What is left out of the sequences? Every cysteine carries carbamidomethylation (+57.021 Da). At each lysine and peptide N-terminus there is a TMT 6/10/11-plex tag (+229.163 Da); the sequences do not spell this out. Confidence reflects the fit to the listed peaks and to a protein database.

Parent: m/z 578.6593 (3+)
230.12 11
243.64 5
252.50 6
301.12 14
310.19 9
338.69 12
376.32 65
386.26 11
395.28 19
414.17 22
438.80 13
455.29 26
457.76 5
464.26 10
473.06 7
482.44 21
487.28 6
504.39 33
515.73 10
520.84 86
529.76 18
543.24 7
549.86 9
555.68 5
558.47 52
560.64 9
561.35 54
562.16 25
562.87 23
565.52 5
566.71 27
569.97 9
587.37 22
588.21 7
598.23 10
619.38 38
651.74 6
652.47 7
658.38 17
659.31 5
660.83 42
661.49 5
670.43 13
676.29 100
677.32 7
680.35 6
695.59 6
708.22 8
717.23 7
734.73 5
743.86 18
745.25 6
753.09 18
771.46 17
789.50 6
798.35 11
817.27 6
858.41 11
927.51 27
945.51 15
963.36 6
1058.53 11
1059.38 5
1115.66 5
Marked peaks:
y4++ or b4++: 338.69
y1: 376.32
y5++: 395.28
b7-H2O++: 464.26
b8-H2O++ or y8-H2O++: 520.84
b8++ or y8++: 529.76
y3: 561.35
y3 13C: 562.16
b9++: 587.37
y4-H2O or b4-H2O: 658.38
y10++: 660.83
b4 or y4: 676.29
y5-H2O: 771.46
y5: 789.50
b7-H2O: 927.51
b7: 945.51
b8 or y8: 1058.53
Potential peptides:
1. NANM[Oxidation]VAVLDQGK 0.95
Modified residues: oxidation on M4
Formula: C68[13C]8H130N18[15N]2O23S
Bond coverage: 4 of 11
Source protein: ATP-binding cassette sub-family B member 10, mitochondrial (ABCB10, Q9NRK6)
Position in protein: 697-708
Observed mass: 1732.956 Da
Residues the ladder does not order: N1-A2, N3-V7, L8-D9, Q10-G11

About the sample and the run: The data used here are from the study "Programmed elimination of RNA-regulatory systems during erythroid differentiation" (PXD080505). The study covers Homo sapiens and Mus musculus. Experimental condition: material: sorted blood reticulocytes; method: TMT multiplexed, SPS-MS3 with FAIMS; fraction: BPRP fraction 06. Enzyme: trypsin. The technique used to fragment the peptides was CID. Fragment tolerance: 0.5 m/z.